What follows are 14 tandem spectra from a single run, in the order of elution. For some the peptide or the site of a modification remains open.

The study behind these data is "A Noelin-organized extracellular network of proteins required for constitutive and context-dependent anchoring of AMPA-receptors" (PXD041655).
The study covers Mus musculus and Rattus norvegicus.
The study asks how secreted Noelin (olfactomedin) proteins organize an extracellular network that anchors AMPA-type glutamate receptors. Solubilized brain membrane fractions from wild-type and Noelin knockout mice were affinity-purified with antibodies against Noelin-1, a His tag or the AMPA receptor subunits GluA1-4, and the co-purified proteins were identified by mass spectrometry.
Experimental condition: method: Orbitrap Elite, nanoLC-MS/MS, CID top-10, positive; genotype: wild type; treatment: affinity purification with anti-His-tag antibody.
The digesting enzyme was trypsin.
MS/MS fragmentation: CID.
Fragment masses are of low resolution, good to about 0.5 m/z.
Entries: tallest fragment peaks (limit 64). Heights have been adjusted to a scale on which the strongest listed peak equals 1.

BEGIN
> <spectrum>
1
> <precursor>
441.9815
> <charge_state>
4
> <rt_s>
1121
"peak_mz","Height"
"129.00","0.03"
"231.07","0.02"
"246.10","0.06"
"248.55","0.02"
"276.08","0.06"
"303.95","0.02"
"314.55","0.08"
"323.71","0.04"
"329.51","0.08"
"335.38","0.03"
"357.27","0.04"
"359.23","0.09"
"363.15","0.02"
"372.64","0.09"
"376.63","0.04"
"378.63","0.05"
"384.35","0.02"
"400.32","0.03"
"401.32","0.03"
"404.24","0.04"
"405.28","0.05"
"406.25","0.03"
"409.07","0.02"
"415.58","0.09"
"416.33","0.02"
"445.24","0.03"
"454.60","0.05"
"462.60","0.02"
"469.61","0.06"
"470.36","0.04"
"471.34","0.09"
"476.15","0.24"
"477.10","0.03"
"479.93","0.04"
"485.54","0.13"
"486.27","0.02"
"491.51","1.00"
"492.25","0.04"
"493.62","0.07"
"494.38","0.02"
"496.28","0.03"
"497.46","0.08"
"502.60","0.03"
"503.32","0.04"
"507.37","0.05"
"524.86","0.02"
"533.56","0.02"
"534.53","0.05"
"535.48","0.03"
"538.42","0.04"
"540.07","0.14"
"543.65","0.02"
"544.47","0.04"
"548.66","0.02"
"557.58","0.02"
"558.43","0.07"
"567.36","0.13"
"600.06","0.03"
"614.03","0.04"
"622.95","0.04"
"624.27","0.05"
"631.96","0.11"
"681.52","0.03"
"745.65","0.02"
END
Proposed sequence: FKQVEES[+27.9949]HKQHLAR
Probability: 90%
Matched intensity: 46%; Protein's organism: Mus musculus; Precursor neutral mass: 1763.897 Da
Explained peaks: y2 246.10 | b2 276.08 | y3 359.23 | b3 404.24 | y7^2+ 445.24 | y12-H2O^3+ 491.51 | y4 496.28 | y12^3+ 497.46 | b4 503.32 | y13^3+ 540.07 | y9^2+ 567.36 | y5 624.27 | y10^2+ 631.96

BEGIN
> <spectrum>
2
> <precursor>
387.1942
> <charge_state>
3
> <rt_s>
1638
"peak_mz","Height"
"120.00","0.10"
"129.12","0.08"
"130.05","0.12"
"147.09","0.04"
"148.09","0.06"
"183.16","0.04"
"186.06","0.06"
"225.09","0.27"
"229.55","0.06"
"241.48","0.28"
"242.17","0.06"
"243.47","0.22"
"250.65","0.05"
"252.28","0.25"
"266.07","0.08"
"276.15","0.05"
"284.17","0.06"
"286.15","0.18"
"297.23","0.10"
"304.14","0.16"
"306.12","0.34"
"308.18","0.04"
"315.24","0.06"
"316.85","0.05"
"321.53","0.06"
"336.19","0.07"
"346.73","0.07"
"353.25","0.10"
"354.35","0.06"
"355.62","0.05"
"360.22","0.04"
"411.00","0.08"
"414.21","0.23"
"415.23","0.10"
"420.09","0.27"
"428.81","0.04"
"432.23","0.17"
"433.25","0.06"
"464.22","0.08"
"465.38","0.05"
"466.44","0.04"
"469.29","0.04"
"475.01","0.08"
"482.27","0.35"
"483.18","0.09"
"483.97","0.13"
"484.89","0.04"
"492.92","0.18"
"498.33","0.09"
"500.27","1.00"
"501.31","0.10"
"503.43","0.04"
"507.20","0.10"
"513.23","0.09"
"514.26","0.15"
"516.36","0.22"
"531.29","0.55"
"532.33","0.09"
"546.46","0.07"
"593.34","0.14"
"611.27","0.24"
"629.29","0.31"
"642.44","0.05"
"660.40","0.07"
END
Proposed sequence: [+27.9949]-FKQVEESHK
Probability: 90%
Matched intensity: 53%; Protein's organism: Mus musculus; Precursor neutral mass: 1158.561 Da
Explained peaks: imm. F 120.00 | y1-H2O 129.12 | y1-NH3 130.05 | y1 147.09 | a1 148.09 | y4^2+ 250.65 | a2 276.15 | y2 284.17 | b2-H2O or y7^3+ 286.15 | b2 304.14 | y5-H2O^2+ 306.12 | y5^2+ 315.24 | b3-H2O 414.21 | y7^2+ 428.81 | b3 432.23 | b3 isotope 433.25 | y8^2+ 492.92 | b8-H2O^2+ 498.33 | y4 500.27 | y4 isotope 501.31 | b8^2+ 507.20 | b4 531.29 | b4 isotope 532.33 | y5-H2O 611.27 | y5 629.29 | b5 660.40

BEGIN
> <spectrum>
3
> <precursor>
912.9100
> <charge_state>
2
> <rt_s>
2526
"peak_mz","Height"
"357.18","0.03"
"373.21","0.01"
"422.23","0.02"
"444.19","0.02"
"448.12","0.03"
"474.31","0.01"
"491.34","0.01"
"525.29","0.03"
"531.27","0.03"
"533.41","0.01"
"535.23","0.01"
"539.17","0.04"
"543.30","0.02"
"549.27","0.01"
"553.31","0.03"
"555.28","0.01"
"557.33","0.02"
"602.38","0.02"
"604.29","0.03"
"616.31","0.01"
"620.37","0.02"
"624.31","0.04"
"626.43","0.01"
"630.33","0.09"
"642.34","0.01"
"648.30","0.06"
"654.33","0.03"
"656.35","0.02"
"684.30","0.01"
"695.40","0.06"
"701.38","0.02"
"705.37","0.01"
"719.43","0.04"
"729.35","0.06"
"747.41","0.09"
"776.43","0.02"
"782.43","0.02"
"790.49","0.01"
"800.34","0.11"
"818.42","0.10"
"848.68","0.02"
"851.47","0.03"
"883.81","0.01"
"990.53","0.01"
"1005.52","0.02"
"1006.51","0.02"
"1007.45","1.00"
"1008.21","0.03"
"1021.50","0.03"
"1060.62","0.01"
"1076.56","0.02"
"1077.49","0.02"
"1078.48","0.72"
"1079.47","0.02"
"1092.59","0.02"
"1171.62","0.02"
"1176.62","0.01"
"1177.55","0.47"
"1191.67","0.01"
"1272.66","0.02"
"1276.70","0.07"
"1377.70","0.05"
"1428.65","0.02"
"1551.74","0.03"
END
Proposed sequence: C[+57.0215]IC[+71.0371]TVVAPQQTMC[+57.0215]SR
Probability: 90%
Matched intensity: 79%; Precursor neutral mass: 1823.805 Da
Explained peaks: y3 422.23 | b3 448.12 | b4-H2O 531.27 | y4 553.31 | b5-H2O 630.33 | b5 648.30 | y5 654.33 | a6 719.43 | b6-H2O 729.35 | b6 747.41 | y13^2+ 776.43 | b7-H2O 800.34 | b7 818.42 | y8 1007.45 | y9 1078.48 | y9 isotope 1079.47 | b10 1171.62 | y10 1177.55 | b11 1272.66 | y11 1276.70 | y12 1377.70 | y13 1551.74

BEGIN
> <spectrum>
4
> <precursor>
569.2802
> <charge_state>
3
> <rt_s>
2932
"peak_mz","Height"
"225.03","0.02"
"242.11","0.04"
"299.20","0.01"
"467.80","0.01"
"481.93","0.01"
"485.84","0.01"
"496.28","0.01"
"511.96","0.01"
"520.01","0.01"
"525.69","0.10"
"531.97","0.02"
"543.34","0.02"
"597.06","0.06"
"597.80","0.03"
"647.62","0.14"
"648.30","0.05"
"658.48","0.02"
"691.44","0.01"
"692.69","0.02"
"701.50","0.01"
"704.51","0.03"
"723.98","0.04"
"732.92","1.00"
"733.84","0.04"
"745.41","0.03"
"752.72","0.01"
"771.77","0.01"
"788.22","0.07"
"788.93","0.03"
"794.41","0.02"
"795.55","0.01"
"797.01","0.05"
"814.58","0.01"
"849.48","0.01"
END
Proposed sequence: IQGLTGNVQ[+0.9840]FDHYGR
Probability: 30%
Not ruled out: IQGLTGN[+0.9840]VQFDHYGR, probability 25%; other, probability 45%
Same sequence; the site is what is uncertain.
Precursor neutral mass: 1704.819 Da
Explained peaks (first sequence): b2-NH3 225.03 | b2 242.11 | y14-H2O^3+ 525.69 | b12-H2O^2+ or y11^2+ 647.62 | y12^2+ 704.51 | y13-H2O^2+ 723.98 | y13^2+ 732.92 | y14^2+ 797.01

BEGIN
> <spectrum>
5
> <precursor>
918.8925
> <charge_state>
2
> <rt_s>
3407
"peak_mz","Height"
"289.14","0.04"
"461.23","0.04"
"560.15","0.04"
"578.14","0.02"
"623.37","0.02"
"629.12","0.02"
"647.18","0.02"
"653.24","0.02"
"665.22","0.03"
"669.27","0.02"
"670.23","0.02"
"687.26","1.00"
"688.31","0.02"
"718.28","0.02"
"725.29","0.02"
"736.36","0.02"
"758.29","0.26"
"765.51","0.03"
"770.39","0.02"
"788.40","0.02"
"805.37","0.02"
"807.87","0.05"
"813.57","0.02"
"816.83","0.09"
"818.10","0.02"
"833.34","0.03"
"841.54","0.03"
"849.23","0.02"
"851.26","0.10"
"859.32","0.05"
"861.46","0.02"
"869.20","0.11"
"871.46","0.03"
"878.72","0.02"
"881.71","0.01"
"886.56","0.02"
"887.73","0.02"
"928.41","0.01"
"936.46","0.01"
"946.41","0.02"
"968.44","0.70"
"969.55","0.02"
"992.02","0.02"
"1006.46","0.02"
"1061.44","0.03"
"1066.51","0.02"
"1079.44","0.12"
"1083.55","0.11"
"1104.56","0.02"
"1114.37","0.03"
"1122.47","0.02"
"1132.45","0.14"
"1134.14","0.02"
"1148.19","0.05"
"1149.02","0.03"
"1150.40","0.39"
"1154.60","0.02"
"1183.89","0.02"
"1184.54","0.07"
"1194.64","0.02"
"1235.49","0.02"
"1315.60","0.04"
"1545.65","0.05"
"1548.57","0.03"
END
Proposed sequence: unknown
Precursor neutral mass: 1835.770 Da

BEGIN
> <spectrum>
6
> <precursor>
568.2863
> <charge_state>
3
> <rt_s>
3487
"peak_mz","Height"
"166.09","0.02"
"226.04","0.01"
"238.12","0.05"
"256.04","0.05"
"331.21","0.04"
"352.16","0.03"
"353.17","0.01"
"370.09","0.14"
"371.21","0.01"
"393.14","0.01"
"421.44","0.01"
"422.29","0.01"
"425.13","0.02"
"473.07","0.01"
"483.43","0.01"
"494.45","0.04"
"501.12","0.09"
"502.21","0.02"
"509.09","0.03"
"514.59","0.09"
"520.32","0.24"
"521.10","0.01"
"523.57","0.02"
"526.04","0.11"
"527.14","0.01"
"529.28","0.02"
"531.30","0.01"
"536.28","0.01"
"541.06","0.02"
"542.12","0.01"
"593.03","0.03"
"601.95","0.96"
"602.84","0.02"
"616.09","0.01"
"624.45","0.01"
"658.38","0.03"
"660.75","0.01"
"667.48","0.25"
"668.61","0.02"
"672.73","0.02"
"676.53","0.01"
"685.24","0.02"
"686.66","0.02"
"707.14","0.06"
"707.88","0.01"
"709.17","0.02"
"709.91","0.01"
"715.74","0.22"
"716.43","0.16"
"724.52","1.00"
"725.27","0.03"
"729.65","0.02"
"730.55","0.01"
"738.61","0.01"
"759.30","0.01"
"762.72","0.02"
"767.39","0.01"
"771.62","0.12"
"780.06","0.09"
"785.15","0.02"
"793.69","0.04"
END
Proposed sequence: [+27.9949]-VQNMSQSIEVLDRR
Probability: 40%
Not ruled out: other, probability 60%
Precursor neutral mass: 1701.837 Da
Explained peaks: b2-H2O 238.12 | b2 256.04 | y2 331.21 | b3-H2O 352.16 | b3 370.09 | b3 isotope 371.21 | y8^2+ 494.45 | b4 501.12 | b4 isotope 502.21 | y13^3+ 526.04 | y10^2+ 601.95 | y5 658.38 | y11^2+ 667.48 | y12-NH3^2+ or y12-H2O^2+ 715.74 | y12^2+ 724.52

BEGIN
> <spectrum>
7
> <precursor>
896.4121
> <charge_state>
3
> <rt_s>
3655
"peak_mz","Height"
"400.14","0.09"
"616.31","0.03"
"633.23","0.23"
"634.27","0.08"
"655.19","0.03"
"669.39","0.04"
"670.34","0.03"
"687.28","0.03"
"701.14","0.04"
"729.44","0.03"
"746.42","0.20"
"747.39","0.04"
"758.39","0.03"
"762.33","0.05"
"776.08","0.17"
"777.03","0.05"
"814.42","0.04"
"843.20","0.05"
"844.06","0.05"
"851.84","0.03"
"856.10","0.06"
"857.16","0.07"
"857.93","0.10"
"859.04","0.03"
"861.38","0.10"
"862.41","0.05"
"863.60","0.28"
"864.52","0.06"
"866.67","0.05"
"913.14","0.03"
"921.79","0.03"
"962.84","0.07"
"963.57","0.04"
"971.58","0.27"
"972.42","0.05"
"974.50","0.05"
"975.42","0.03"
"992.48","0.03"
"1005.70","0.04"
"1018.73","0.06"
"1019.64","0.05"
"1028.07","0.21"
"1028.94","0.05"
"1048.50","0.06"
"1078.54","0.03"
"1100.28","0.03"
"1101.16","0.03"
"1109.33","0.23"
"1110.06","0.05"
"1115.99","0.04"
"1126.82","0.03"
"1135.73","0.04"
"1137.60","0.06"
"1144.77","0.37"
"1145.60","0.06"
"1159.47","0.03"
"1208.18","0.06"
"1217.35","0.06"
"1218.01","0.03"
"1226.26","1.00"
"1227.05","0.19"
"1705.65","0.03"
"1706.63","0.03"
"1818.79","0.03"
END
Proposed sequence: VHYAYQTNASTYEYIDIPFQNK + a sodium ion in place of a proton (+21.982 Da) (site open)
Probability: 90%
Precursor neutral mass: 2686.214 Da
Explained peaks: b3 400.14 | y5 633.23 | y6-NH3 729.44 | y6 746.42 | y6 isotope 747.39 | b6 762.33 | b13^2+ 776.08 | y14^2+ 856.10 | y7 861.38 | y7 isotope 862.41 | y21^3+ 863.60 | y15^2+ 913.14 | y16^2+ 963.57 | b16^2+ 971.58 | y8 974.50 | y8 isotope 975.42 | b17^2+ 1028.07 | b9 1048.50 | y18^2+ 1109.33 | y9 1137.60 | y19^2+ 1144.77 | y20^2+ 1226.26

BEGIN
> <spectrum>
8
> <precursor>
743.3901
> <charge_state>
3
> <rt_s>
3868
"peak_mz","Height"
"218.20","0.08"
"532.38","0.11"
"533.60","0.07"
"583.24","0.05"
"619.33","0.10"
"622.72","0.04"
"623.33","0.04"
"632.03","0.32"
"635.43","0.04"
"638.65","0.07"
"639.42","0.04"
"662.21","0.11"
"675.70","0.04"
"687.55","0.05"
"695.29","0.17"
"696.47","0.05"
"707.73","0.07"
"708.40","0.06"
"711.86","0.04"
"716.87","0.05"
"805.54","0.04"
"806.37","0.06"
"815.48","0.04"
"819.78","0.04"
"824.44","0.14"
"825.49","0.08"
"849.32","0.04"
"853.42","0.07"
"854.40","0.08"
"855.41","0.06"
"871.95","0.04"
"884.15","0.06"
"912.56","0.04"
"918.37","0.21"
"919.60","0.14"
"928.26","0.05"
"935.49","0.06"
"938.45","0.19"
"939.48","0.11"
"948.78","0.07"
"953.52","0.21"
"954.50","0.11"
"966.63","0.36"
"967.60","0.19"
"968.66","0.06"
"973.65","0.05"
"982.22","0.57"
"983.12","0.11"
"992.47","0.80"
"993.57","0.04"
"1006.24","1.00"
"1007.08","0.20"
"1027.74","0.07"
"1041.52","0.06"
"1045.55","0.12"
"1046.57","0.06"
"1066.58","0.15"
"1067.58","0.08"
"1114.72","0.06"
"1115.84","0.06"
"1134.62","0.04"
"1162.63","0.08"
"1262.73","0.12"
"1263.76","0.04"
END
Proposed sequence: M[+15.9949]D[-18.0106]ELRPLIPVLEEYKADAK
Probability: 85%
Not ruled out: other, probability 15%
Matched intensity: 60%; Precursor neutral mass: 2227.148 Da
Explained peaks: y2 218.20 | y5 532.38 | y16^3+ 619.33 | y11^2+ 632.03 | b11^2+ 638.65 | y17^3+ 662.21 | y6 695.29 | y6 isotope 696.47 | y7-H2O 806.37 | y7 824.44 | b7 853.42 | y16^2+ 928.26 | y8-H2O 935.49 | b16^2+ 948.78 | y8 953.52 | y8 isotope 954.50 | b8 966.63 | b8 isotope 967.60 | y17^2+ 992.47 | b17^2+ 1006.24 | b9-H2O 1045.55 | y9 1066.58 | y9 isotope 1067.58 | b10 1162.63 | y11 1262.73 | y11 isotope 1263.76

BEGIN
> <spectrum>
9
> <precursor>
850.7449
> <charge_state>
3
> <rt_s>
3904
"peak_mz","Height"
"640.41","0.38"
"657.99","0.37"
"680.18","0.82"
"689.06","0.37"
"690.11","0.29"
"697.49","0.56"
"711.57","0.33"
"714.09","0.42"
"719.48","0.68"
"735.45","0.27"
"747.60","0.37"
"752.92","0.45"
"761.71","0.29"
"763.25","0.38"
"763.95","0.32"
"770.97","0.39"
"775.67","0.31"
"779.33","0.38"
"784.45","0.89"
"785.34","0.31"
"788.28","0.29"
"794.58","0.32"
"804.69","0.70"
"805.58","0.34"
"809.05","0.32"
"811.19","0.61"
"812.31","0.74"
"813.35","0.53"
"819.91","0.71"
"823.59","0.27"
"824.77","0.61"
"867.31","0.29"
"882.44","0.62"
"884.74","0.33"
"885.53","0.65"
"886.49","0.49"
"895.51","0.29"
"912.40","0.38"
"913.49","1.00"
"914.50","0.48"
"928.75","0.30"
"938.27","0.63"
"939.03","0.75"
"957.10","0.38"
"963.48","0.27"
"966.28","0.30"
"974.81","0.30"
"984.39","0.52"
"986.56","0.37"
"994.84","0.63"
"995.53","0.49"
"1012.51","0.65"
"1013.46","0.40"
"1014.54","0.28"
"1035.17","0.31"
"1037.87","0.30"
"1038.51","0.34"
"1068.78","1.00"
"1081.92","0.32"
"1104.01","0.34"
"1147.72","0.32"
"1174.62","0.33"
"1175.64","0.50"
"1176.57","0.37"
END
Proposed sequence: RSAGEAFIIC[+57.0215]GTLYVTNGYS[+27.9949]GGTK
Probability: 25%
Not ruled out: RSAGEAFIIC[+57.0215]GTLYVTNGYSGGT[+27.9949]K, probability 15%; other, probability 60%
Same sequence; the site is what is uncertain.
Precursor neutral mass: 2549.213 Da
Explained peaks (first sequence): y6 640.41 | b13^2+ 689.06 | y7 697.49 | b7 719.48 | b14-H2O^2+ 761.71 | y9-NH3 895.51 | y9 912.40 | b19^2+ 1037.87 | y11 1174.62

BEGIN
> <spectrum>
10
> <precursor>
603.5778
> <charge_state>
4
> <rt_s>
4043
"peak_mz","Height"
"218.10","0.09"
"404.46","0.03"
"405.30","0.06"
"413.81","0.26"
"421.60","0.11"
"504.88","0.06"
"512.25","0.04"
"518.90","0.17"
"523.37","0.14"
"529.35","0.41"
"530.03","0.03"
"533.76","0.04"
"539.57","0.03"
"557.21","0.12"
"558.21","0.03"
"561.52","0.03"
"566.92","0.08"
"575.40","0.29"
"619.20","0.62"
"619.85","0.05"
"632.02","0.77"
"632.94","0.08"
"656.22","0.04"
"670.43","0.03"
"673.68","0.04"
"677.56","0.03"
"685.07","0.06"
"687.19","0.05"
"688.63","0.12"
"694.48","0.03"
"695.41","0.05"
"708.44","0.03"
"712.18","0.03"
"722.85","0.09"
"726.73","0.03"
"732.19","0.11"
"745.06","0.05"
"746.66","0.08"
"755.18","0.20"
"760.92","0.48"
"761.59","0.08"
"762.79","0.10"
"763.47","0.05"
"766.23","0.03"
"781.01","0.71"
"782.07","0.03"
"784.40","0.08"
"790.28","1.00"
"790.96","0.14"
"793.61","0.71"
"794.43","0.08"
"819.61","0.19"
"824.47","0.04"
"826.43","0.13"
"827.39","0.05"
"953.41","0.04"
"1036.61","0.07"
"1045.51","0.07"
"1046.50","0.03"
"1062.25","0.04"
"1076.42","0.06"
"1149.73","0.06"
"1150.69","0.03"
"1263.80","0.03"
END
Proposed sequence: AKMD[-18.0106]ELRPLIPVLEEYKADAK
Probability: 65%
Not ruled out: AKMDE[-18.0106]LRPLIPVLEEYKADAK, probability 20%; other, probability 15%
Same sequence; the site is what is uncertain.
Precursor neutral mass: 2410.282 Da
Explained peaks (first sequence): y2 218.10 | b7^2+ 413.81 | y11^3+ 421.60 | b9^2+ 518.90 | y14^3+ 529.35 | y9^2+ 533.76 | b5 557.21 | b5 isotope 558.21 | b10^2+ 575.40 | y16^3+ 619.20 | y11^2+ 632.02 | b6 670.43 | y12^2+ 688.63 | y6 695.41 | b19^3+ or y19-H2O^3+ 732.19 | y13^2+ 745.06 | y20^3+ 781.01 | y14^2+ 793.61 | y7 824.47 | b7 826.43 | b7 isotope 827.39 | y8 953.41 | b9 1036.61 | b10 1149.73 | b10 isotope 1150.69

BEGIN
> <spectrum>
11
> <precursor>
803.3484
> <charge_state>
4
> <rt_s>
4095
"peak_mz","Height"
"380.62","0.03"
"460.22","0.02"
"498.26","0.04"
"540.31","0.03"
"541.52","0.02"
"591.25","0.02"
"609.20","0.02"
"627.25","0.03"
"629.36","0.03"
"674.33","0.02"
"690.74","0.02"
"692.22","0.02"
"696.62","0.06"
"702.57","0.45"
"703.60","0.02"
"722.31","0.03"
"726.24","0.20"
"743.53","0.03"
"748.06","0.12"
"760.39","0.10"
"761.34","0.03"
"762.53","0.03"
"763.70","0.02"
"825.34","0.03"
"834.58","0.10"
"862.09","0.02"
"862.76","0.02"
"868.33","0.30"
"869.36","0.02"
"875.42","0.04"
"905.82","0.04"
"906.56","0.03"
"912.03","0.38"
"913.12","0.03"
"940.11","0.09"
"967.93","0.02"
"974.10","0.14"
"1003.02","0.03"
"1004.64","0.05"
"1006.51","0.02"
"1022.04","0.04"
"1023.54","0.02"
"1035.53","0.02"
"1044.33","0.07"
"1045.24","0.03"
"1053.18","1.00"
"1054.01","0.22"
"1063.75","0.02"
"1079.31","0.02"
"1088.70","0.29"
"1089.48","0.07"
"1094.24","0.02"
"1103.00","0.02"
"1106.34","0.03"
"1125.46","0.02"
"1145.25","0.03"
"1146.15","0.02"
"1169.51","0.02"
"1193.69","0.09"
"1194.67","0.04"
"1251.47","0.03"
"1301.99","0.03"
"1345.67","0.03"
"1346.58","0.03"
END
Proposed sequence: FGSWMTDPLAPEGD[-18.0106]NRVWYMDGYHNNR
Probability: 80%
Not ruled out: FGSWMTDPLAPE[-18.0106]GDNRVWYMDGYHNNR, probability 5%; other, probability 15%
Same sequence; the site is what is uncertain.
Precursor neutral mass: 3209.364 Da
Explained peaks (first sequence): b4-H2O 460.22 | y4 540.31 | b6-H2O 692.22 | y17^3+ 702.57 | y18^3+ 726.24 | y6 760.39 | y6 isotope 761.34 | b7 825.34 | y21^3+ 834.58 | y22^3+ 868.33 | y7 875.42 | y15^2+ 940.11 | y24^3+ 974.10 | y16^2+ 1004.64 | y8 1006.51 | b9 1035.53 | y17^2+ 1053.18 | y18^2+ 1088.70 | y19^2+ 1145.25 | y9 1169.51 | y20^2+ 1193.69

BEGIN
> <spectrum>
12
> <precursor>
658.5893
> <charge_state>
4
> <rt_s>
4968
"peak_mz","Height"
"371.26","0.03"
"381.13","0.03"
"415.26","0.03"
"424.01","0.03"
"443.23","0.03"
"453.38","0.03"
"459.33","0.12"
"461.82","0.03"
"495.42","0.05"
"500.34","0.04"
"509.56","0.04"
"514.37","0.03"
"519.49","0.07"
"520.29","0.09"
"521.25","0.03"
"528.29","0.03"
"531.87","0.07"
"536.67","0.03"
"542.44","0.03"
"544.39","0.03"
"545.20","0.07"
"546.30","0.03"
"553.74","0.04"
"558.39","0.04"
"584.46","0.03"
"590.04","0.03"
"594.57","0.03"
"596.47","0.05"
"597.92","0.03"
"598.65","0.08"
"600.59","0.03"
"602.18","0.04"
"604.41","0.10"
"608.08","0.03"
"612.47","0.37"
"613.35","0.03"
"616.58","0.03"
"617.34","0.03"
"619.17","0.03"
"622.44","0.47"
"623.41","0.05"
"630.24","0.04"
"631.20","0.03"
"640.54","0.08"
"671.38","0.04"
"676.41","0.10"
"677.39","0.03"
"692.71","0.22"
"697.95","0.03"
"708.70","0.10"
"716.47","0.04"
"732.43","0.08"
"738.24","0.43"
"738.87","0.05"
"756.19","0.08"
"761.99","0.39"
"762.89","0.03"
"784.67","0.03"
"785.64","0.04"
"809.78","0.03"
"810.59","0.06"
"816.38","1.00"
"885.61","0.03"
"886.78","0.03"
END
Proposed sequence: ALYAWNN[+0.9840]GHQTLYNVTLFHVIR
Probability: 30%
Not ruled out: ALYAWNNGHQTLYN[+0.9840]VTLFHVIR, probability 5%; ALYAWN[+0.9840]NGHQTLYNVTLFHVIR, probability 5%; ALYAWNNGHQ[+0.9840]TLYNVTLFHVIR, probability 5%; other, probability 55%
Same sequence; the site is what is uncertain.
Precursor neutral mass: 2630.328 Da
Explained peaks (first sequence): y11^3+ 459.33 | y5 671.38 | y17^3+ 676.41 | y12^2+ 738.24 | y19-H2O^3+ 756.19 | y19^3+ 761.99 | b7-H2O or y20^3+ 816.38 | y7 885.61

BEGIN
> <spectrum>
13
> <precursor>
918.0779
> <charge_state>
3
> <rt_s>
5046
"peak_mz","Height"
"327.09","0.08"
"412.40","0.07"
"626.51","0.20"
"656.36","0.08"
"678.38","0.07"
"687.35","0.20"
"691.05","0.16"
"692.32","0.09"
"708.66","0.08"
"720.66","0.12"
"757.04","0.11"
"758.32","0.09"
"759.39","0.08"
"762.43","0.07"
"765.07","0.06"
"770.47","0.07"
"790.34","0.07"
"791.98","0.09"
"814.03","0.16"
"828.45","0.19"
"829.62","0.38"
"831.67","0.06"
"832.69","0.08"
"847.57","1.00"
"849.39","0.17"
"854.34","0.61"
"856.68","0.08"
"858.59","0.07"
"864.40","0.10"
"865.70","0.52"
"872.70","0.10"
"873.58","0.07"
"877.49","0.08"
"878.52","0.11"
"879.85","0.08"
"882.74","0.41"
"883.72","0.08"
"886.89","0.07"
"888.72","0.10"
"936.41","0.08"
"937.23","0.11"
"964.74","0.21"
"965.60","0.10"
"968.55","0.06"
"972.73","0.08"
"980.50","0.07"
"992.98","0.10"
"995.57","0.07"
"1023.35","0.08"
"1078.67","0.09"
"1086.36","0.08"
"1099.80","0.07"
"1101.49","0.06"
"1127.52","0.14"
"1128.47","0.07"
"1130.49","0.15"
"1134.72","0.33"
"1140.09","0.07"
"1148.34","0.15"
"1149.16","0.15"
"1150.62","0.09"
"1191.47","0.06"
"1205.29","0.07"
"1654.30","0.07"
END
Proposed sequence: no reliable match
Precursor neutral mass: 2751.212 Da

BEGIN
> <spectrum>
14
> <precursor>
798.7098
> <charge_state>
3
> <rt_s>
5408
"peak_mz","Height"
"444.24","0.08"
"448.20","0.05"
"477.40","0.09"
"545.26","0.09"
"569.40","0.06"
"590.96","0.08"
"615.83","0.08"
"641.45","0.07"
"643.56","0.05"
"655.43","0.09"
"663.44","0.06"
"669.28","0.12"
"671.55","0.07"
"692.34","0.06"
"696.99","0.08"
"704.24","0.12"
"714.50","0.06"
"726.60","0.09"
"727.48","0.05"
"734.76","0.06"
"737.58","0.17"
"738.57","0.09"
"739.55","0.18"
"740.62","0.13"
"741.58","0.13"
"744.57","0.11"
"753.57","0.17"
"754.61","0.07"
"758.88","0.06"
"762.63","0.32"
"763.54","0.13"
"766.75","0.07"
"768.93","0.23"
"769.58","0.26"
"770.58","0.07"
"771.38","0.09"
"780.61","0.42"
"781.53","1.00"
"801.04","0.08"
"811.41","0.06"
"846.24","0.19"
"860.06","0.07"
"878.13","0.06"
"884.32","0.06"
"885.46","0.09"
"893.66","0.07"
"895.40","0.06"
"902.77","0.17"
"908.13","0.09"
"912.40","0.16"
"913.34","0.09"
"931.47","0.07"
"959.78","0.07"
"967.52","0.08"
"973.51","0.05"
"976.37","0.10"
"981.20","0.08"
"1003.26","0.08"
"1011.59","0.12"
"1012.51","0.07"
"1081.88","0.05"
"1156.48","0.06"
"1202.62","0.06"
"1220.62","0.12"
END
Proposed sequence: unknown
Precursor neutral mass: 2393.108 Da